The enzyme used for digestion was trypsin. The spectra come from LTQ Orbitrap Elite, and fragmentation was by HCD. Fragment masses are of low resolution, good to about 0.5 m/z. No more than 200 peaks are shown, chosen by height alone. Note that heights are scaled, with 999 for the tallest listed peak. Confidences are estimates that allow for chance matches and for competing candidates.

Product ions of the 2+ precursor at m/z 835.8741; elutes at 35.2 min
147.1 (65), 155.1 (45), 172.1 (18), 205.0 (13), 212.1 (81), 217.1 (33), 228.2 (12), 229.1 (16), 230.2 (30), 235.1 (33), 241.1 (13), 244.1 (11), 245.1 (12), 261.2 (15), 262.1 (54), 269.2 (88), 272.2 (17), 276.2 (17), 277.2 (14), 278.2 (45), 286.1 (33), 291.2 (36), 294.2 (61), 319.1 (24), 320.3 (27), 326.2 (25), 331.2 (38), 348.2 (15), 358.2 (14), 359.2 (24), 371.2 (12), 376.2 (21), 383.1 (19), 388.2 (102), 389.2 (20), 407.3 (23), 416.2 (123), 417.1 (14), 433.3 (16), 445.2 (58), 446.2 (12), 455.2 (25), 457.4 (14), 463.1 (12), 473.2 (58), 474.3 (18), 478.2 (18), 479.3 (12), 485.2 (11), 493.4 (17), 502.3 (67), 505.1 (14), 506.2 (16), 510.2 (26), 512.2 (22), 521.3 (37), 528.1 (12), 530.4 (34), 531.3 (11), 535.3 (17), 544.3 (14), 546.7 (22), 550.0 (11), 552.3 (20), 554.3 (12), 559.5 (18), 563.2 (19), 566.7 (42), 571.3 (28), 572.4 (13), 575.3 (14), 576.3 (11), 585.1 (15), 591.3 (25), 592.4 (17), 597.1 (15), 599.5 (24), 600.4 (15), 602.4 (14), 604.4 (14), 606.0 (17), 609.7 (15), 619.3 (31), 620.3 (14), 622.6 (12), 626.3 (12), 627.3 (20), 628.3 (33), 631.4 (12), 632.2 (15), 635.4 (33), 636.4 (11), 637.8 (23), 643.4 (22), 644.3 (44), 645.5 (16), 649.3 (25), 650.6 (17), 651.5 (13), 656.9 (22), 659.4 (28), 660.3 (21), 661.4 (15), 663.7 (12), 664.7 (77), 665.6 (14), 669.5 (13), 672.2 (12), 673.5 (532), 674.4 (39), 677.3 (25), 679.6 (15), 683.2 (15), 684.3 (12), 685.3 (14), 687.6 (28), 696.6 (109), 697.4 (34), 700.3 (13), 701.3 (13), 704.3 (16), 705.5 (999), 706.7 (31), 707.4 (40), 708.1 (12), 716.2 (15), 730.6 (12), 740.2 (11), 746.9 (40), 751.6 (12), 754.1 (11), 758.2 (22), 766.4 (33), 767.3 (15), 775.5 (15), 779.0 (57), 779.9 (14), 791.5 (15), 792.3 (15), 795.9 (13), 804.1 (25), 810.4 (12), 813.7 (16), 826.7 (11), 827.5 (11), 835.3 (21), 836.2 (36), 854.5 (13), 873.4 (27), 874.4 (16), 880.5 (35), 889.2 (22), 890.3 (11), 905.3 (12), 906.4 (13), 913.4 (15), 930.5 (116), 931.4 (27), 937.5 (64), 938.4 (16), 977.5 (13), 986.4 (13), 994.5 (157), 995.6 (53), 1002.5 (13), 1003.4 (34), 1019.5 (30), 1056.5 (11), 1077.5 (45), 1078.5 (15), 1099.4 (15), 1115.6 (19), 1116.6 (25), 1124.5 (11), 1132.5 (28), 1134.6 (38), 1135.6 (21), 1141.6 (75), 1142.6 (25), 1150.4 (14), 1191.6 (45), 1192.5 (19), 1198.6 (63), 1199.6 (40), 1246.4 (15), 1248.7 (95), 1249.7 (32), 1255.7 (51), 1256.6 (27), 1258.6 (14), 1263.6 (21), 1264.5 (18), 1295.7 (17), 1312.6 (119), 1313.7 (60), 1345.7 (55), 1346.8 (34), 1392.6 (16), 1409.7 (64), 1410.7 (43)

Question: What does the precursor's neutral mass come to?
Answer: 1669.734 Da, found by subtracting 1.00728 from the m/z and multiplying the difference by 2.

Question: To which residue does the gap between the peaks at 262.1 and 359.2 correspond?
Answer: Delta = 97.1; match: proline (P) (residue mass 97.1).

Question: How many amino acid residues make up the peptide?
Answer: Residue count: 17.

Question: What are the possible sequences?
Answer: GGFPGGGFGGNMNNLM[+15.9949]K
Conf.: very high

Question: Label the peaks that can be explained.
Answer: y1 at 147.1 | b3 at 262.1 | y2 at 294.2 | a4 at 331.2 | b4 at 359.2 | a5 at 388.2 | y3 at 407.3 | b5 at 416.2 | b5 M+1 at 417.1 | a6 at 445.2 | b6-H2O at 455.2 | b6 at 473.2 | b6 M+1 at 474.3 | a7 at 502.3 | b7-H2O at 512.2 | y4 at 521.3 | b7 at 530.4 | b7 M+1 at 531.3 | y5 at 635.4 | y5 M+1 at 636.4 | a8 at 649.3 | b8-H2O at 659.4 | b8 at 677.3 | y14^2 at 705.5 | y6 at 766.4 | y6 M+1 at 767.3 | y7 at 880.5 | y8 at 937.5 | y8 M+1 at 938.4 | y9 at 994.5 | y9 M+1 at 995.6 | b12-NH3 at 1019.5 | b13-H2O at 1132.5 | y10 at 1141.6 | y10 M+1 at 1142.6 | y11 at 1198.6 | y11 M+1 at 1199.6 | y13 at 1312.6 | y13 M+1 at 1313.7 | y14 at 1409.7 | y14 M+1 at 1410.7

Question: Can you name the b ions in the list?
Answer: b3, b4, b5, b6, b7 and b8.

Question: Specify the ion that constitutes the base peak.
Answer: The peak at m/z 705.5 belongs to y14^2, i.e. the last 14 residues (PGGGFGGNMNNLMK), charge 2+.